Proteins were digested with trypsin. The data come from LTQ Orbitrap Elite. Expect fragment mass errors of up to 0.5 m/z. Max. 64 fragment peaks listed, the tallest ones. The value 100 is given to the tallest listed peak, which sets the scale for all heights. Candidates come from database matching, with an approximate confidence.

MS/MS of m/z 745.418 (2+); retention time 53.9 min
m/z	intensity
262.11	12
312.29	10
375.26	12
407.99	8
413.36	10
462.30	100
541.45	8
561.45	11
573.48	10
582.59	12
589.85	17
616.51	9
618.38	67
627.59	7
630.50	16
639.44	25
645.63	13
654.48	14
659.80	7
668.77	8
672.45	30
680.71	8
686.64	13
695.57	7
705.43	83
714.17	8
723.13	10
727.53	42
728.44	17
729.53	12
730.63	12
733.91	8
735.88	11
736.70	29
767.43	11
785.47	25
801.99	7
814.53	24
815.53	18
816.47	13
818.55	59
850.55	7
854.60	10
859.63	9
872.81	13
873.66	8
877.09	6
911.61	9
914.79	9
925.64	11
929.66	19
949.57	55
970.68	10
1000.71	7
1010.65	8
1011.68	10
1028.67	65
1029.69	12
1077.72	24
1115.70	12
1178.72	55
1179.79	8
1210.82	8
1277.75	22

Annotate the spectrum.
y4+ at 462.30 | y7+ at 705.43 | y6+ at 618.38 | b10+ at 1028.67 | y8+ at 818.55 | y11+ at 1178.72 | y9+ at 949.57 | b6+ at 672.45 | parent-H2O++ at 736.70 | b7+ at 785.47 | y12++ at 639.44 | y10+ at 1077.72 | y12+ at 1277.75 | b9+ at 929.66 | y11++ at 589.85 | b6-H2O+ at 654.48 | b11+ at 1115.70 | y2+ at 262.11 | b10+ iso1 at 1029.69 | y3+ at 375.26 | y5+ at 561.45 | b7-H2O+ at 767.43 | b4+ at 413.36 | b10-NH3+ at 1011.68 | b3+ at 312.29 | b8-H2O+ at 854.60 | b9-H2O+ at 911.61 | b10-H2O+ at 1010.65 | b5+ at 541.45 | b12-H2O+ at 1210.82 | y11+ iso1 at 1179.79 | a10+ at 1000.71

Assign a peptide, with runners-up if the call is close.
VLVTQMLSGVSIDK (prob. 99%)

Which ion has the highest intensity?
m/z 462.30 is labelled y4+, which refers to the last 4 residues (SIDK), charge 1+.

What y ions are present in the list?
y2, y3, y4, y5, y6, y7, y8, y9, y10, y11 and y12.

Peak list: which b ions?
b3, b4, b5, b6, b7, b9, b10 and b11.

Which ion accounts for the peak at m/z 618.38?
m/z 618.38 corresponds to y6+, i.e. the last 6 residues (GVSIDK), charge 1+.